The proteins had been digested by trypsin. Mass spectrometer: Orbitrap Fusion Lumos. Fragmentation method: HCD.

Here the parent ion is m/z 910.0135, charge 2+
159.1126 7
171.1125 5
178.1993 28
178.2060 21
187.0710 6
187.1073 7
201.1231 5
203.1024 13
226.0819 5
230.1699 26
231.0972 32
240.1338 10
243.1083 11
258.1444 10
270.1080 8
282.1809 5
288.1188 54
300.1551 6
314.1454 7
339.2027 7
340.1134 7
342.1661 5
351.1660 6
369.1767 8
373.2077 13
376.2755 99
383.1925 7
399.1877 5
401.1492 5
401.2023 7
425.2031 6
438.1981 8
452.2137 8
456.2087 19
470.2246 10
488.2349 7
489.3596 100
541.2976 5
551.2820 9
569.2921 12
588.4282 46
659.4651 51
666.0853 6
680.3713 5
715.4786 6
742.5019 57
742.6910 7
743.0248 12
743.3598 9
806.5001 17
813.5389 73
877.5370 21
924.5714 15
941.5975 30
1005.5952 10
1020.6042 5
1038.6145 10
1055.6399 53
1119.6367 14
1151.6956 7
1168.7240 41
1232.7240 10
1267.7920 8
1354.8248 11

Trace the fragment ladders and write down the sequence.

A precursor at m/z 910.0135 with charge 2+ means a neutral mass of 1818.012 Da.

Reading the y ions from the C-terminus, with water plus a proton (19.018) as the start:
y1 376.2755: +357.2577 = K(+229.16)
y2 489.3596: +113.0841 = L/I
y3 588.4282: +99.0686 = V
y4 659.4651: +71.0369 = A
y5 806.5001: +147.0350 = M(+15.99)
y6 877.5370: +71.0369 = A
y7 1005.5952: +128.0582 = Q
y8 1119.6367: +114.0415 = N
y9 1232.7240: +113.0873 = L/I
Last y ion to MH+: 586.30 = unidentified residues

b series, N-terminal end first, starting from the mass of a proton (1.007):
b2 231.0972: +230.0899 = a gap (could be E + T, or M + V, in either order)
b3 288.1188: +57.0216 = G
b4 401.2023: +113.0835 = L/I
b5 488.2349: +87.0326 = S

Given the precursor mass, the b ion at 488.2349 and the y ion at 1232.7240 break bonds that are 99.07 apart: V

These steps get as far as <230.0899>GLSVLNQAM[Oxidation]AVLK[TMT6plex], leaving the gaps open. I and L are not distinguished.

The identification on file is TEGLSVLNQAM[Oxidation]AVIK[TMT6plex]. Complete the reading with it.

Gap 230.0899 -> TE (230.090)
Peptide mass: 1818.012 Da (calculated).

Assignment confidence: 0.99
Interpreted peaks:
m/z 489.36: y2
m/z 376.28: y1
m/z 813.54: y6-CH4SO
m/z 742.50: y5-CH4SO
m/z 288.12: b3
m/z 1055.64: y8-CH4SO
m/z 659.47: y4
m/z 588.43: y3
m/z 1168.72: y9-CH4SO
m/z 231.10: b2
m/z 941.60: y7-CH4SO
m/z 230.17: cleaved tag
m/z 877.54: y6
m/z 806.50: y5
m/z 1119.64: y8
m/z 203.10: a2
m/z 373.21: a4
m/z 569.29: b6-H2O
m/z 243.11: internal NQ
m/z 1354.82: y11-CH4SO
m/z 470.22: b5-H2O
m/z 258.14: internal GLS
m/z 1232.72: y9
m/z 240.13: internal GLS-H2O
m/z 1005.60: y7
m/z 270.11: b3-H2O
m/z 1267.79: y10-CH4SO
m/z 401.20: b4
m/z 314.15: internal NQA
m/z 383.19: b4-H2O
m/z 187.11: internal SV
m/z 159.11: internal SV-CO
m/z 488.23: b5
m/z 187.07: internal EG
m/z 300.16: internal EGL
m/z 201.12: internal LS
m/z 171.11: internal GL